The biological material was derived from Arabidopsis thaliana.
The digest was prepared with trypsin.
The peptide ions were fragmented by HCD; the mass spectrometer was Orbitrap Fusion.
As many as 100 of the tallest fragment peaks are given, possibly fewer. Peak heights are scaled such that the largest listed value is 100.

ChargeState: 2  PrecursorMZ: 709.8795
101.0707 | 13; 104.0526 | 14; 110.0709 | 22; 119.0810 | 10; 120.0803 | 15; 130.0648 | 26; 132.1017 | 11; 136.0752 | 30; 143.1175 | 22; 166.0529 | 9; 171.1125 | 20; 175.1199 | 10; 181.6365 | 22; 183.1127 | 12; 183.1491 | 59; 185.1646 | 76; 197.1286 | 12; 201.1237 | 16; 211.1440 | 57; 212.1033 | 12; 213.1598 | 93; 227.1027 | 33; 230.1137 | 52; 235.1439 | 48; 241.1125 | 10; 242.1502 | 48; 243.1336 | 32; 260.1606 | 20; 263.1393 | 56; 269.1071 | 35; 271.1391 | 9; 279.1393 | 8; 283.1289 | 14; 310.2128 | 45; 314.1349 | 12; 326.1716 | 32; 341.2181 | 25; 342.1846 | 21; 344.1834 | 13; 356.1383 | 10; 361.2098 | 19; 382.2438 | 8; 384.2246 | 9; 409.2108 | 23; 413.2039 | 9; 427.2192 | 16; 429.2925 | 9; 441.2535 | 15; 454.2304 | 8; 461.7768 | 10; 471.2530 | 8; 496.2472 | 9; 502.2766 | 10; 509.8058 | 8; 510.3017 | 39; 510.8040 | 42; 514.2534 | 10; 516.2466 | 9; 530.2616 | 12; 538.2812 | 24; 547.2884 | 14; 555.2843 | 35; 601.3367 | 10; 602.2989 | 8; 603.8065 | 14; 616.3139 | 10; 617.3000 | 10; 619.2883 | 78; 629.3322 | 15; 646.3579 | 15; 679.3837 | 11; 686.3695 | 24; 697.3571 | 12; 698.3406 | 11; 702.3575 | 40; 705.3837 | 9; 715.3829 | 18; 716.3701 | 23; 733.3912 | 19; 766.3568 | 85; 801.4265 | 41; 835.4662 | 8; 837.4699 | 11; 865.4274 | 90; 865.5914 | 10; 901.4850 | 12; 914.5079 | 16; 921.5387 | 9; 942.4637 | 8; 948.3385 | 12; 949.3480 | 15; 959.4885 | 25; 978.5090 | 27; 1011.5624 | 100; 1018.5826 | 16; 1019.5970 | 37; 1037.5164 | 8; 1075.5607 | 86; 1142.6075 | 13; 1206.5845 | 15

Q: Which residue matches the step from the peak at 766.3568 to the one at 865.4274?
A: They sit 99.0706 apart, and that matches valine (V) (residue mass 99.0684).

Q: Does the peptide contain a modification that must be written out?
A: Yes. To be listed: oxidation on M10.

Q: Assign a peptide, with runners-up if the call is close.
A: VIMPIVFPAM[Oxidation]ER - 0.99

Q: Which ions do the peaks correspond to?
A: M immonium at 104.0526; F immonium at 120.0803; y1 at 175.1199; a2 at 185.1646; b2 at 213.1598; PIV internal at 310.2128; IMP internal at 342.1846; b4 at 441.2535; y9²⁺ at 538.2812; y10²⁺ at 603.8065; y5 at 619.2883; y6-CH4SO at 702.3575; y6 at 766.3568; y7-CH4SO at 801.4265; y7 at 865.4274; y8-CH4SO at 914.5079; y8 at 978.5090; y9-CH4SO at 1011.5624; y9 at 1075.5607; y10-CH4SO at 1142.6075

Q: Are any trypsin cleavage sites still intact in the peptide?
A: No, none.

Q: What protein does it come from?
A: Serine/threonine protein phosphatase 2A 59 kDa regulatory subunit B' gamma isoform (B'GAMMA, Q8RW96), residues 421 to 432 (shared; other genes: 1).